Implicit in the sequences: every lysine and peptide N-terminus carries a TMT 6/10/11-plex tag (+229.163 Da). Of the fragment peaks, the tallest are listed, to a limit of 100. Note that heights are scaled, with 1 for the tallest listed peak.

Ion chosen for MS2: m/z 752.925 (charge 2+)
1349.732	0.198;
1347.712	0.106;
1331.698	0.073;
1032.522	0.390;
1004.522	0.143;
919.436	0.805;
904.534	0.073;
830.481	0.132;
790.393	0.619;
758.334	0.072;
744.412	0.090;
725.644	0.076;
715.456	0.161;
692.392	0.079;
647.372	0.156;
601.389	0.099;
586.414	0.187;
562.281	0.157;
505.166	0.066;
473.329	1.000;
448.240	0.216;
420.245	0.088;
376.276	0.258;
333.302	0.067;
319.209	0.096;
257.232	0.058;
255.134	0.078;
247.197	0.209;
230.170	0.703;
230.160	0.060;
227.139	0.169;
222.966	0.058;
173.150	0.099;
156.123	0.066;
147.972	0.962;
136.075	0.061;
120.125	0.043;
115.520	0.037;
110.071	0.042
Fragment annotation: y1 at 376.276; y2 at 473.329; y3 at 586.414; y4 at 715.456; y5 at 830.481; b1 at 448.240; b2 at 562.281; b4 at 790.393; b5 at 919.436; b6 at 1032.522; a1 at 420.245; a3 at 647.372; a6 at 1004.522; precursor-NH3²⁺ at 744.412; whole tag at 230.170
Peptide: W(diox)NLDELPK
Confidence: fairly confident
PTMs: dioxidation on W1 | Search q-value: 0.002 | Order not shown by the fragments: none

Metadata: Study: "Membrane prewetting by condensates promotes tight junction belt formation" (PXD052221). Sampled organism(s): Canis lupus familiaris. Sample conditions: strain: MDCK-II. The proteins were cleaved with trypsin. Instrument: Orbitrap Fusion Lumos.